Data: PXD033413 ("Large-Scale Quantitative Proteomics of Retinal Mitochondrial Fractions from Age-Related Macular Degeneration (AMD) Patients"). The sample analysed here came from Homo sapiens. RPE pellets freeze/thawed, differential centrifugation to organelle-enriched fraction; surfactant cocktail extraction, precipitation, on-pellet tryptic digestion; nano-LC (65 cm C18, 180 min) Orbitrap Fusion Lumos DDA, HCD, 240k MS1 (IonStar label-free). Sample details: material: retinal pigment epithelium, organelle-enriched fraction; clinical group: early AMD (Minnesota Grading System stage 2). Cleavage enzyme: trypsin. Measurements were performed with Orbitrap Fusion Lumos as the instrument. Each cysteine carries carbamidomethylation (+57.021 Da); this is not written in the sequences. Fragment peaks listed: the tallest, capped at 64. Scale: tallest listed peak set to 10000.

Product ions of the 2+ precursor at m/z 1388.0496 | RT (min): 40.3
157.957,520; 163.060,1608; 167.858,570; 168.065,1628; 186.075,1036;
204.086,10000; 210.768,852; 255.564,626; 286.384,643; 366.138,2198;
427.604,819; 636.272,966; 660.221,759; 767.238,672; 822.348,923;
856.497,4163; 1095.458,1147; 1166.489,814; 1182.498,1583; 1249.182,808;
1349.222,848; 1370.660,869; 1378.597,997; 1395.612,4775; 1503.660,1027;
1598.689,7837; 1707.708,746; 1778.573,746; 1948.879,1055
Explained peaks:
636.272	y(5)
822.348	y(6)
1095.458	y(8)
1182.498	y(9)
168.065	ox HexNAc-2H2O
186.075	ox HexNAc-H2O
204.086	ox HexNAc
366.138	ox HexHexNAc
1395.612	Y0
1598.689	Y1
Peptide call: N[+1378.4757]VSCLWCNTNK via the M+1 peak (good)
Elemental formula: C109H176N20O59S2 | Theoretical neutral mass: 2773.0828 Da | Intensity explained: 63% | From protein: Pituitary tumor-transforming gene 1 protein-interacting protein (PTTG1IP, P53801) | Organism: Homo sapiens | Residues whose order the peaks leave open: N1-V2, C4-L5, C7-K11